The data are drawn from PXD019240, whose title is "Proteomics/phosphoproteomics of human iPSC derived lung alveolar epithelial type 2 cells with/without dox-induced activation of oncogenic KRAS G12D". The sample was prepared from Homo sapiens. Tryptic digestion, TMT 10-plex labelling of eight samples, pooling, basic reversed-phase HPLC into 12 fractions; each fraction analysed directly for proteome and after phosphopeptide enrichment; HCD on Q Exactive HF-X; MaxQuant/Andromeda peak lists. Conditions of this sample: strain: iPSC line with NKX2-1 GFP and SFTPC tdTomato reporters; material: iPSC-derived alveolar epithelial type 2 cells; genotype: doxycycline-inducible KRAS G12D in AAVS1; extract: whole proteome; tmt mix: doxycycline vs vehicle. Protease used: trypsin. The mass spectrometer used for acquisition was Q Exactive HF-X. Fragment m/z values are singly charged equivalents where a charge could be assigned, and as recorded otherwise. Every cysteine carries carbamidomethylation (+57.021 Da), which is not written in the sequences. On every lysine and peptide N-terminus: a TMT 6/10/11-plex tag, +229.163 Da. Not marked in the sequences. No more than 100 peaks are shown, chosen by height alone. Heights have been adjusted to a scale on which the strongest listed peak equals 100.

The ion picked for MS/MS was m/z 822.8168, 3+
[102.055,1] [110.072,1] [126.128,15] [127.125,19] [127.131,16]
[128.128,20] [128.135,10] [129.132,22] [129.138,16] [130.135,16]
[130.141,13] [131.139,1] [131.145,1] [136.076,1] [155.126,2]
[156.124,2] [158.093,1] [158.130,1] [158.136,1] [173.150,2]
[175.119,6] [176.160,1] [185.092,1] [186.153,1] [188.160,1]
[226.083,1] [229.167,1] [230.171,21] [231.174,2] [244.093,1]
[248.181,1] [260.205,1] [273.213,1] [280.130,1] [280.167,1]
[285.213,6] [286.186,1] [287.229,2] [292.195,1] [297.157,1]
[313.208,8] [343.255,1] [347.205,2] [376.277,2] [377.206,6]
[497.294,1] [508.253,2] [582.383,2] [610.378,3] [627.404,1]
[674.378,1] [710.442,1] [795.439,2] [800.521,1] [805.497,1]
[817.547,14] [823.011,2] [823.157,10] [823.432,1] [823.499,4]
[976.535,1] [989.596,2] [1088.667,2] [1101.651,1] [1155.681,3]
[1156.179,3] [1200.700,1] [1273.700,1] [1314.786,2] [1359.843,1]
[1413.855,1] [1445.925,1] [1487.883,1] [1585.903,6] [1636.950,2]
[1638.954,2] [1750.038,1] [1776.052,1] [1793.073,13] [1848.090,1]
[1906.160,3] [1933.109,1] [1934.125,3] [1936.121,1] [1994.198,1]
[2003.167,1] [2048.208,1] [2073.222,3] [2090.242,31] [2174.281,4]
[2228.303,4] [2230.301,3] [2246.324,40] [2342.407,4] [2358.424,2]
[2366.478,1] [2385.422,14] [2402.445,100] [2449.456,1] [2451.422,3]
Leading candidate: M[+15.9949]PSLPSYKVGDKIATR
Assignment confidence: 99%
Close rivals: nothing close
PTMs: oxidation on M1; Chemical formula: C102[13C]12H191N24[15N]3O30S; Calculated mass: 2465.4285 Da; Explained intensity: 50%; Species: Homo sapiens
Fragment matches: 2090.24 = y15; 129.13 = tag reporter; 230.17 = intact tag; 128.13 = tag reporter; 127.13 = tag reporter; 130.14 = tag reporter; 129.14 = tag reporter; 127.13 = tag reporter; 126.13 = tag reporter; 817.55 = y5; 1793.07 = y12; 130.14 = tag reporter; 128.14 = tag reporter; 175.12 = y1; 377.21 = b1; 1585.90 = b11-CH4SO; 2073.22 = y15-NH3; 1906.16 = y13; 610.38 = b4-CH4SO; 1088.67 = y8; 1314.79 = b8-CH4SO; 989.60 = y7; 231.17 = intact tag M+1; 347.21 = y3; 1776.05 = y12-NH3; 1413.86 = b9-CH4SO; 136.08 = imm Y; 497.29 = b3-CH4SO; 1445.93 = y9; 131.14 = tag reporter; 131.15 = tag reporter; 158.09 = y1-NH3; 674.38 = b4; 800.52 = y5-NH3